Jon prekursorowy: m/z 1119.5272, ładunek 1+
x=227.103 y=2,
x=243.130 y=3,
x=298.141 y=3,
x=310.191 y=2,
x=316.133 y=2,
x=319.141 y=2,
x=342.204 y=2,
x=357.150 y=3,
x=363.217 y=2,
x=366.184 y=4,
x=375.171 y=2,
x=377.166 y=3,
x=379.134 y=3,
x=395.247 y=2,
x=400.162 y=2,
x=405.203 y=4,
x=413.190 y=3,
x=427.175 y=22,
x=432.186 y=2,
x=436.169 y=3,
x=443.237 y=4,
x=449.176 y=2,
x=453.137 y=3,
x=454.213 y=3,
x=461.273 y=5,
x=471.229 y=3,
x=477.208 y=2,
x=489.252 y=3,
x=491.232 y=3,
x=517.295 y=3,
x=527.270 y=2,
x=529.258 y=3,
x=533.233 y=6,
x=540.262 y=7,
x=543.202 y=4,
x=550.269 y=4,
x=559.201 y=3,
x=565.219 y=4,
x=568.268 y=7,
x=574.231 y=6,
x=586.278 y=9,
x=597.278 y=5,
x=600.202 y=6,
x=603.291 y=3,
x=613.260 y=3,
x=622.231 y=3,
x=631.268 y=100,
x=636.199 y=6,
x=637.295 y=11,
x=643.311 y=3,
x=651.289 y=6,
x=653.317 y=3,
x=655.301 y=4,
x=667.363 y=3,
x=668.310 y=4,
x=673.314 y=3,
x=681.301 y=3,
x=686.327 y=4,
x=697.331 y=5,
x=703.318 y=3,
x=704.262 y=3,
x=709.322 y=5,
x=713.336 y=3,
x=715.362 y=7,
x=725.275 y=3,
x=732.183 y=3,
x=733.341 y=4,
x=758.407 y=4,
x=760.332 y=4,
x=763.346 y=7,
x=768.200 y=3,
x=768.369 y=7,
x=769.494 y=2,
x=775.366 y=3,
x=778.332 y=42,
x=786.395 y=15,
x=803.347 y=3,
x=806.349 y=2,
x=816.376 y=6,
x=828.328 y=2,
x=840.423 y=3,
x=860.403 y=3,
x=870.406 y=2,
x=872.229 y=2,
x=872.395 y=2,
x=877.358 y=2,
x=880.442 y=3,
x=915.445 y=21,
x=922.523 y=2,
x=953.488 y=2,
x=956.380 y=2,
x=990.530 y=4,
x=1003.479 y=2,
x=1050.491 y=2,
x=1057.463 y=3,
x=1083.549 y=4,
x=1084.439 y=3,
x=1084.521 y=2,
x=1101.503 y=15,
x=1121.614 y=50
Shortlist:
#1 LEVFPEAEW, 99%
PTMs: none
Elemental formula: C54H74N10O16
Monoisotopic mass: 1118.5284 Da
Mass error: -7.6 ppm
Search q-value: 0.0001
Measured neutral mass: 1118.520 Da
Order not shown by the fragments: L1-E2, P5-E6
Marked peaks: b(2)+ 243.130, internal PEA 298.141, b(3)+ 342.204, internal PEAE 427.175, a(4)+ 461.273, b(4)+ 489.252, y(5)-H2O+ 613.260, y(5)+ 631.268, b(6)-H2O+ 697.331, b(6)+ 715.362, a(7)+ 758.407, y(6)-H2O+ 760.332, b(7)-H2O+ 768.369, y(6)+ 778.332, b(7)+ 786.395, b(8)+ 915.445, parent-H2O+ 1101.503

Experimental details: The sample material stems from Homo sapiens. Sample conditions: material: pleural effusion cells; clinical group: epithelioid malignant pleural mesothelioma; extract: HLA class I peptides (W6/32 immunoprecipitation). There was no protease digestion in this experiment. Spectrometer: Bruker Daltonics timsTOF series.